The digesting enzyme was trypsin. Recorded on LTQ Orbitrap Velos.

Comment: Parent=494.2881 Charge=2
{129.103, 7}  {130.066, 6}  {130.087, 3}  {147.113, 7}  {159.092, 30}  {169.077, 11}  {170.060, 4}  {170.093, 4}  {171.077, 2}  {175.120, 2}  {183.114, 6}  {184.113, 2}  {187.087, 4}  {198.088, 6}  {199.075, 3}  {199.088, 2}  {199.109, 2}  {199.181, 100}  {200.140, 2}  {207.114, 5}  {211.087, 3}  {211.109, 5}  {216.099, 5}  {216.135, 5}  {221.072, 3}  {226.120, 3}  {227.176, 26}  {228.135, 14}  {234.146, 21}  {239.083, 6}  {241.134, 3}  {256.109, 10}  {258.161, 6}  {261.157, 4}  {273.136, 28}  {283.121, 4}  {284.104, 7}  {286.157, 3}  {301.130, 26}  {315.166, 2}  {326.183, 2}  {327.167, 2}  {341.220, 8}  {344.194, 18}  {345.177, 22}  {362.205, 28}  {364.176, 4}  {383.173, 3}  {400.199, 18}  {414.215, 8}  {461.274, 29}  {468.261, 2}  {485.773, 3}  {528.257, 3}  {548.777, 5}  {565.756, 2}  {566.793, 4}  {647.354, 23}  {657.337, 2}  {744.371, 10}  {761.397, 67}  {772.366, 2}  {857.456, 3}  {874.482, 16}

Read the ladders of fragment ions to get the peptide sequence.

For the precursor at m/z 494.2881 in charge state 2+, the neutral mass is 986.562 Da.

y ions: C-terminus first, starting mass water plus a proton (19.018):
y1 147.113: +128.095 = K
y2 234.146: +87.033 = S
y3 362.205: +128.059 = Q
y4 461.274: +99.069 = V
y5 647.354: +186.080 = W
y6 761.397: +114.043 = N
y7 874.482: +113.085 = L/I
Last y ion to MH+: 113.09 = L/I

The b ions, taken from the N-terminus, build up from a proton (1.007):
b2 227.176: +226.169 = perhaps L/I + L/I
b3 341.220: +114.044 = N

Assigned peptide LLNWVQSK, theoretical mass 986.555 Da. The ladders do not distinguish L from I.

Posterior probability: 99%
Peak identities:
147.11 → y1
234.15 → y2
362.21 → y3
461.27 → y4
647.35 → y5
761.40 → y6
874.48 → y7
227.18 → b2
341.22 → b3
129.10 → y1-H2O
130.09 → y1-NH3
216.14 → y2-H2O
344.19 → y3-H2O
345.18 → y3-NH3
744.37 → y6-NH3
857.46 → y7-NH3
199.18 → a2
485.77 → prec-NH3²⁺
198.09 → QS-H2O internal
200.14 → LN-CO internal
216.10 → QS internal
228.14 → LN internal
258.16 → WV-CO internal
273.14 → NW-CO internal
286.16 → WV internal
301.13 → NW internal
315.17 → VQS internal
400.20 → NWV internal
414.22 → LNW internal
528.26 → NWVQ internal
159.09 → imm W